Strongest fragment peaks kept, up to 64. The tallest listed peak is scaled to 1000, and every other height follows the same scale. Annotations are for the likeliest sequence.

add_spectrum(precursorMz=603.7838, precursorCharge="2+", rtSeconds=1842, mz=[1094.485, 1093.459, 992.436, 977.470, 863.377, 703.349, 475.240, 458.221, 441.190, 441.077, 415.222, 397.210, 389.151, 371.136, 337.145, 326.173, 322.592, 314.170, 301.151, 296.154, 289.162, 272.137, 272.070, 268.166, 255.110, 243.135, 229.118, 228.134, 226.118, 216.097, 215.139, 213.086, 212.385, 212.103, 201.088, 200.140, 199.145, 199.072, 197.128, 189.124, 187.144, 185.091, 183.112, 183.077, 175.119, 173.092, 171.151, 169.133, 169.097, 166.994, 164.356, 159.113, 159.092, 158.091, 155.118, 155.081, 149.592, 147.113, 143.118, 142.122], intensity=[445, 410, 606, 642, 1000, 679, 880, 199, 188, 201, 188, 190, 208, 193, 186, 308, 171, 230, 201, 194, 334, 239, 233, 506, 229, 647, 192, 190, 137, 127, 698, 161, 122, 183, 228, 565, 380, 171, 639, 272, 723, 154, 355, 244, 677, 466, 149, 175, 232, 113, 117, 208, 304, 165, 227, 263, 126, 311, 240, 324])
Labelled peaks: 175.119 is y1, 289.162 is y2, 475.240 is y3, 703.349 is y5, 863.377 is y6, 992.436 is y7, 1093.459 is y8, 215.139 is b2, 158.091 is y1-NH3, 272.137 is y2-NH3, 458.221 is y3-NH3, 197.128 is b2-H2O, 326.173 is b3-H2O, 187.144 is a2, 229.118 is int. VE, 371.136 is int. EC[Carbamidomethyl]V-H2O, 389.151 is int. EC[Carbamidomethyl]V, 159.092 is W immonium
Rank 1: LTEC[Carbamidomethyl]VEWNR (99%)
Modifications: carbamidomethylation on C4
Formula: C51H79N15O17S
Calculated mass: 1205.5499 Da
Intensity explained: 44%
Bond coverage: 7 of 8
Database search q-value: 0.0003
Precursor neutral mass: 1205.553 Da

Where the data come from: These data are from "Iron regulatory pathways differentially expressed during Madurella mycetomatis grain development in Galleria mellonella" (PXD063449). The analysed material came from Madurella mycetomatis. The digestion used trypsin. Run on Q Exactive, fragmented with HCD.